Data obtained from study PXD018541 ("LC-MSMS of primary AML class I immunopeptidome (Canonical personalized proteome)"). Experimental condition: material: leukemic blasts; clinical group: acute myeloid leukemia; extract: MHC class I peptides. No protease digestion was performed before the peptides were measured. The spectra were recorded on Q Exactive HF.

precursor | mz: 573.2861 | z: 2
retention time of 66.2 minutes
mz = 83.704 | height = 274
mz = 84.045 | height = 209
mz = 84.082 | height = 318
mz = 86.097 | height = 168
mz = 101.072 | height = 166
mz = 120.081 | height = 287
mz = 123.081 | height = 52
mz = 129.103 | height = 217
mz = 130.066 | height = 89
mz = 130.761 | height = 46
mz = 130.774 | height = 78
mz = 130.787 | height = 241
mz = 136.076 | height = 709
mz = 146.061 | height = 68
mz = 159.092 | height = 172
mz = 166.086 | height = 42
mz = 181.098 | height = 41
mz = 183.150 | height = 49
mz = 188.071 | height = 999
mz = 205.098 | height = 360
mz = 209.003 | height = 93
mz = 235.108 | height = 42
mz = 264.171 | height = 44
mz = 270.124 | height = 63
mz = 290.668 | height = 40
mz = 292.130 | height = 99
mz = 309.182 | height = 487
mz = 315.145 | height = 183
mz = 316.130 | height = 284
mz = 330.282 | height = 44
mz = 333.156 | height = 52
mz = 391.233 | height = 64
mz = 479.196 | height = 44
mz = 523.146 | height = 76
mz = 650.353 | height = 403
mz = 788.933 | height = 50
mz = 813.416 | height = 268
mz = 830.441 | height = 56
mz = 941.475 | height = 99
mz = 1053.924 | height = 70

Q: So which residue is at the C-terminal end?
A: W, that is, tryptophan.

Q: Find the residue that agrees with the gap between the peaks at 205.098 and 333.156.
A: The observed gap, 128.058, agrees with the residue mass of glutamine (Q), 128.059.

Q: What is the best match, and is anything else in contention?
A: KYVTSAYQW (confidence 99%)

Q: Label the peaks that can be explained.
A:
84.045: imm Q-NH3
84.082: imm K-NH3
101.072: imm Q
136.076: imm Y
159.092: imm W
205.098: y(1)
264.171: a(2)
315.145: y(2)-H2O
316.130: y(2)-NH3
333.156: y(2)
391.233: b(3)
479.196: y(3)-NH3
650.353: b(6)
813.416: b(7)
941.475: b(8)

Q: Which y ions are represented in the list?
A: y1 and y2.

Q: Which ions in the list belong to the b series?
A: b3, b6, b7 and b8.

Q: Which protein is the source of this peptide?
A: NBAS subunit of NRZ tethering complex (NBAS, A2RRP1), residues 926 to 934.